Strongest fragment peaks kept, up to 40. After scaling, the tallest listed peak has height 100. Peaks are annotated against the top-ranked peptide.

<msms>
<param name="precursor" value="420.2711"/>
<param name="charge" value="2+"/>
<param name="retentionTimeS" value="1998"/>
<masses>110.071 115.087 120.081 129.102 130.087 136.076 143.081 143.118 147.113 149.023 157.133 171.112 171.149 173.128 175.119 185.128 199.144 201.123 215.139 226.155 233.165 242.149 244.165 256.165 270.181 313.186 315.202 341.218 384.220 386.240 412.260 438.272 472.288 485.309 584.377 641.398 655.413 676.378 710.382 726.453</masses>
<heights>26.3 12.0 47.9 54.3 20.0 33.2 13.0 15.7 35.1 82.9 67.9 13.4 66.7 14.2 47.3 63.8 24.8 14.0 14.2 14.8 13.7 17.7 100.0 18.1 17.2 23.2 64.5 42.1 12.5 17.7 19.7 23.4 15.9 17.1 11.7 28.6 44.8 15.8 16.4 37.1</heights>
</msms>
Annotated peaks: y_1 147.113 | y_3 315.202 | y_6 641.398 | b_2 199.144 | y_1-H2O 129.102 | y_1-NH3 130.087 | y_2-NH3 201.123 | a_2 171.149
Candidates:
#1 VVVLNPAK	90%
Modified residues: none
Chemical formula: C39H70N10O10
Calculated monoisotopic mass: 838.5276 Da
Mass error: +0.0 ppm
Explained intensity: 25%
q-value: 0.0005
Source protein: Aspartyl-tRNA synthetase, mitochondrial, isoform D (AspRS-m, M9PDL2)
Location: 557-564
Observed mass: 838.528 Da
Residues whose order the peaks leave open: V3-N5, P6-A7

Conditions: Organism of origin: Drosophila melanogaster. The sample was digested using trypsin. Fragment spectra were generated by HCD and measured on Q Exactive.